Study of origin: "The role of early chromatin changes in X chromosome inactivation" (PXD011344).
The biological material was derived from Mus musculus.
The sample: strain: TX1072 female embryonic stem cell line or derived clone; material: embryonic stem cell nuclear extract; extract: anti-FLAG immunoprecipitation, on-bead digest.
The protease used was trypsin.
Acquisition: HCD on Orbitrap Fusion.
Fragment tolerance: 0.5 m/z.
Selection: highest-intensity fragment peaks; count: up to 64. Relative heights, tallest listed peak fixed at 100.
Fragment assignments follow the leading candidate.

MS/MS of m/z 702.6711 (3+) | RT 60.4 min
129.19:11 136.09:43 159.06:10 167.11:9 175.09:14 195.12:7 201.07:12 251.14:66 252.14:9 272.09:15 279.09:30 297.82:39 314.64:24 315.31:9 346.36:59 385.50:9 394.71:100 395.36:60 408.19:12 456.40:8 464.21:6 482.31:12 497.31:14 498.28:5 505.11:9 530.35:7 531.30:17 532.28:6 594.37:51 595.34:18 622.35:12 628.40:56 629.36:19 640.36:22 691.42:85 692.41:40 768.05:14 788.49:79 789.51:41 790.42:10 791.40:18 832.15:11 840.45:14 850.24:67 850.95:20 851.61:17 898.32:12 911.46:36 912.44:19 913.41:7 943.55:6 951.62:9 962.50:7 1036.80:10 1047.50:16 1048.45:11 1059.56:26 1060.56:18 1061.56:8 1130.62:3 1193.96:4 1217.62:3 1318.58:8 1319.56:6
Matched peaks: [(175.09, "y1 +R"), (497.31, "y4 +PPQ"), (594.37, "y5 +P"), (297.82, "y5++"), (691.42, "y6 +P"), (346.36, "y6++"), (788.49, "y7 +P"), (394.71, "y7++"), (962.50, "y9 +CA"), (1059.56, "y10 +P"), (530.35, "y10++"), (1130.62, "y11 +A"), (1217.62, "y12 +S"), (850.24, "y17++"), (279.09, "b2 +DY"), (408.19, "b3 +E"), (505.11, "b4 +P"), (1047.50, "b10"), (1318.58, "b13 +PCA"), (251.14, "a2"), (136.09, "imm(Y)"), (498.28, "y4 isotope"), (595.34, "y5 isotope"), (692.41, "y6 isotope"), (789.51, "y7 isotope"), (1048.45, "b10 isotope"), (1060.56, "y10 isotope"), (1319.56, "b13 isotope")]
Top candidate: DYEPPSLSSAPCAPPPPPQR 99%
PTMs: none; Chemical formula: C93H140N24O30S; Calculated monoisotopic mass: 2104.9888 Da; Mass error: +1.3 ppm; Matched intensity: 62%; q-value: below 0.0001; Taxon: Mus musculus; Measured neutral mass: 2104.991 Da; Stretches of unproven order: D1-Y2, P5-S8, C12-A13, P17-Q19